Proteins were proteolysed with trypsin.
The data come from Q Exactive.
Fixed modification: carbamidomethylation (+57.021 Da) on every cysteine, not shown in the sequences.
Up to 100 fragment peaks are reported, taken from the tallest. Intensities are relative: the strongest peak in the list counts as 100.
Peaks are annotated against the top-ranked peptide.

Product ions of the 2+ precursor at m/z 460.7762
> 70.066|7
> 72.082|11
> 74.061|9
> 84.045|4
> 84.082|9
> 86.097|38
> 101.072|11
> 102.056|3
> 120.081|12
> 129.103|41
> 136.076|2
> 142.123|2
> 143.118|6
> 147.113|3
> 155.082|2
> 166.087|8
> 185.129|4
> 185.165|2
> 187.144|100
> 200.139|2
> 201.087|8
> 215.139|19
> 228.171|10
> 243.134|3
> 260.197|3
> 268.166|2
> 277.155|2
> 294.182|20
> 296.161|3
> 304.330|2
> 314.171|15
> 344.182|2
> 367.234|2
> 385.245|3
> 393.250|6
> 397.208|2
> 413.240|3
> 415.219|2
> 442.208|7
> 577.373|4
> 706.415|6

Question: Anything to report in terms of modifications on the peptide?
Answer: None to report.

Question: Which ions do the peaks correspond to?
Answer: 187.144 a_2; 86.097 imm L/I; 294.182 y_2; 215.139 b_2; 314.171 internal LEA; 120.081 imm F; 72.082 imm V; 228.171 internal VK; 84.082 imm K-NH3; 74.061 a_1; 166.087 y_1; 201.087 internal EA; 706.415 y_6; 393.250 y_3; 84.045 imm E-H2O; 577.373 y_5; 185.129 internal AL; 413.240 internal EALV; 296.161 internal LEA-H2O; 243.134 internal LE; 102.056 imm E; 344.182 b_3; 277.155 y_2-NH3; 397.208 b_4-H2O; 415.219 b_4

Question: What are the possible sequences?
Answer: TLEALVKF
ID confidence: 99%
Competing matches: n/a

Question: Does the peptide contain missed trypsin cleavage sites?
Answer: Number missed: 1, directly after K7.

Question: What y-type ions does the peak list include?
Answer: y1, y2, y3, y5 and y6.

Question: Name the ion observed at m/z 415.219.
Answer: The signal at m/z 415.219 is annotated b_4: the first 4 residues (TLEA), charge 1+.

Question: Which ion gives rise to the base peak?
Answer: Assignment for m/z 187.144: a_2, i.e. the first 2 residues (TL), charge 1+, minus CO.